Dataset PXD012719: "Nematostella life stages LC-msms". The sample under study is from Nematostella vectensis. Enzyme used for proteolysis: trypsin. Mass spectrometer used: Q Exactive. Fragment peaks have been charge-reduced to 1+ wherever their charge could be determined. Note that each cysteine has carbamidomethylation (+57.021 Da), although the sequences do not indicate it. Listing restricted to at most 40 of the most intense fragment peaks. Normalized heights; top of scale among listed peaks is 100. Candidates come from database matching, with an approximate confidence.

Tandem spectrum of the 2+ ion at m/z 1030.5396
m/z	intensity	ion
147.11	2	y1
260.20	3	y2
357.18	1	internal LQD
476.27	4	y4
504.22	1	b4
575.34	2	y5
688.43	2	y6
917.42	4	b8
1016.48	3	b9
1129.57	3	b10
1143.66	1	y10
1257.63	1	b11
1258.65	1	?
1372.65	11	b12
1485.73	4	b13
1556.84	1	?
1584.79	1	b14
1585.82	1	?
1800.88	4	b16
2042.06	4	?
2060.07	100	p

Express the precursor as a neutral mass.
2059.065 Da. Working: subtract the proton mass 1.00728 from the m/z, then multiply by 2.

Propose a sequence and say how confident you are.
ARM(+15.99)EGLQDVIQDIVSEIK (confidence 99%)

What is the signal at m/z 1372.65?
For m/z 1372.65, the assignment is b12: the first 12 residues (ARMEGLQDVIQD), charge 1+.

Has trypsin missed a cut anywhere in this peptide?
The number of missed sites is 1: after R2.

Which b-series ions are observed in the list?
b4, b8, b9, b10, b11, b12, b13, b14 and b16.

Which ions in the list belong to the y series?
y1, y2, y4, y5, y6 and y10.